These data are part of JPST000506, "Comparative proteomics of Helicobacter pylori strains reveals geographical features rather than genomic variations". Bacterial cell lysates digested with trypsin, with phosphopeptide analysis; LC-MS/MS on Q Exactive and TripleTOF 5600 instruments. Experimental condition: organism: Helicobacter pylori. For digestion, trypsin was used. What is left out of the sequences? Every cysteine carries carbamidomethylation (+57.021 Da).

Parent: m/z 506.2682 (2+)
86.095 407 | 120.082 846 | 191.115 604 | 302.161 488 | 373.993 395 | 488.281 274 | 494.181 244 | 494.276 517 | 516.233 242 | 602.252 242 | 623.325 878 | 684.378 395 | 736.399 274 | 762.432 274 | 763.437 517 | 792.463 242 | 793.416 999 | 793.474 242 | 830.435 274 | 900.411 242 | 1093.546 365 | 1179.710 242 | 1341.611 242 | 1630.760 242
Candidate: AFGLEGYVR
Assignment confidence: confident, 99%
Other candidates: -
Modifications: none
Calculated monoisotopic mass: 1010.5185 Da
Explained intensity: 47%
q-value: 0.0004
Observed mass: 1010.522 Da
Stretches of unproven order: A1-F2, G6-R9
Explained peaks: 793.416 -> y7, 623.325 -> y5, 120.082 -> immonium F, 191.115 -> a2, 494.276 -> y4, 86.095 -> immonium L/I, 736.399 -> y6